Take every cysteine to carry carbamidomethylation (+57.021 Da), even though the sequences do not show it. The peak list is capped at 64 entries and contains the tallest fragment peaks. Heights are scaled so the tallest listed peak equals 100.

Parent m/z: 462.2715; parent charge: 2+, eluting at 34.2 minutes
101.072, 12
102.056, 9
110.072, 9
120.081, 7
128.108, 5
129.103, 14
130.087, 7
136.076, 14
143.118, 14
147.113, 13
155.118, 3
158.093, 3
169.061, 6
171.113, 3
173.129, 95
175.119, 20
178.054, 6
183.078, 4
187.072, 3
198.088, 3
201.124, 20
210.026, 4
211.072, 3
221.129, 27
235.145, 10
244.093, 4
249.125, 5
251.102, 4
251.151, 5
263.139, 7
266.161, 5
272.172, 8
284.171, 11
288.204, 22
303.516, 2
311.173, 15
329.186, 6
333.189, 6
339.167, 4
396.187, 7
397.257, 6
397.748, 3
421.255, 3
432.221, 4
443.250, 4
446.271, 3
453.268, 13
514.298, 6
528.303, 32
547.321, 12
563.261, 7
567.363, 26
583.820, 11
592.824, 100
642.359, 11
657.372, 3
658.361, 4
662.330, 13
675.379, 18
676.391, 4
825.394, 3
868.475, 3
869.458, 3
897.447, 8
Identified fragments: 102.056 [a1+], 110.072 [Imm-H], 129.103 [y1-H2O+], 130.087 [y1-NH3+], 147.113 [y1+], 169.061 [b2-H2O+], 187.072 [b2+], 244.093 [b3+], 266.161 [y2-H2O+], 284.171 [y2+], 339.167 [b4-H2O+], 396.187 [b5-H2O+], 397.257 [y3+], 397.748 [y8++], 453.268 [p-H2O++], 567.363 [y5+]
Peptide call: EGGIGIIHK
Posterior probability: 99%
Other contenders: none
Modified residues: none | Elemental formula: C41H70N12O12 | Theoretical neutral mass: 922.5236 Da | Precursor mass error: +5.2 ppm | Bonds covered: 7 of 8 | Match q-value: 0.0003 | Precursor neutral mass: 922.528 Da | Residues the ladder does not order: G5-I6

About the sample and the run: The sample was sourced from Cohnella sp. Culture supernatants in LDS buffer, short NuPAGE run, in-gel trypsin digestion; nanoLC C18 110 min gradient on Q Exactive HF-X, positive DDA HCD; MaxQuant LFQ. Conditions of this sample: strain: 56 VKM B-36720; genome: JAZDQE000000000; material: culture supernatant (secretome); extract: in-gel tryptic digest. Enzymatic digestion was performed using trypsin. The fragmentation method was HCD.